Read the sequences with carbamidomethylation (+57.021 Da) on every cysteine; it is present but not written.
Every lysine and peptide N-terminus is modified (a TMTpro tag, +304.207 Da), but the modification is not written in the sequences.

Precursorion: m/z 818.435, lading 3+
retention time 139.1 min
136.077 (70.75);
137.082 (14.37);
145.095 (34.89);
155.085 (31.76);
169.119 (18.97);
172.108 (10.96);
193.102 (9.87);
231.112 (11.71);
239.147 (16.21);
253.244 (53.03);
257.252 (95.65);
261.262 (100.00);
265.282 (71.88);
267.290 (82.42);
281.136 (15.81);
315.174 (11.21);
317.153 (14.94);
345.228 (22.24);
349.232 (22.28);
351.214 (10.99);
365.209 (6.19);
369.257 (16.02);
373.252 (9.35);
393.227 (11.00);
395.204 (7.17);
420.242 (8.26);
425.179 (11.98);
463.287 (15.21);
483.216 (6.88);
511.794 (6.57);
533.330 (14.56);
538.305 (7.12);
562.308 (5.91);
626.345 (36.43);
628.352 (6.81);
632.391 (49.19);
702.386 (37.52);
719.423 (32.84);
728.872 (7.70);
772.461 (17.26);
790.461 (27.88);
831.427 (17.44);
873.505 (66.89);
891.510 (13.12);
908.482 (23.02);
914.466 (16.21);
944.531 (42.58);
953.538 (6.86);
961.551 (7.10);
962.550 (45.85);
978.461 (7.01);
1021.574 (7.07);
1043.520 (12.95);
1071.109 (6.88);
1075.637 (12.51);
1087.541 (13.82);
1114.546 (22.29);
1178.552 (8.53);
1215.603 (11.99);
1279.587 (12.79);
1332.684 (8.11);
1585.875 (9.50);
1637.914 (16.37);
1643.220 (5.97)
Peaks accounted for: 702.386: y6; 831.427: y7 +E; 978.461: y8 +M[Oxidation]; 1178.552: y10 +AE; 1279.587: y11 +T; 420.242: b1 +D; 533.330: b2 +L; 632.391: b3 +V; 719.423: b4 +S; 790.461: b5 +A; 891.510: b6 +T; 962.550: b7 +A; 1075.637: b8 +L; 628.352: y5-NH3; 914.466: y8-CH4SO; 1114.546: y10-CH4SO; 772.461: b5-H2O; 873.505: b6-H2O; 944.531: b7-H2O
Leading candidate: DLVSATALVTAEM[Oxidation]EGTQQLR
P(correct): 0.99
Could also be: none
Modifications: oxidation on M13
Intensity explained: 32%
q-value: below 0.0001

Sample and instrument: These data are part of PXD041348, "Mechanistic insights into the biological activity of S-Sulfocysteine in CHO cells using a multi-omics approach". Derived from Cricetulus griseus. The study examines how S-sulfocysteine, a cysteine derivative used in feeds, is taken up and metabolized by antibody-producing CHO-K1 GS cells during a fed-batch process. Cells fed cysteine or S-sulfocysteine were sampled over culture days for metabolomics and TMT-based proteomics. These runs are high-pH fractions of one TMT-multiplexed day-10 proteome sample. Sample conditions: run type: fraction series; strain: CHO-K1 GS; material: cells; extract: tryptic peptides, high pH reversed-phase fraction; fraction: fraction 3. Digested with trypsin. MS used: timsTOF Pro.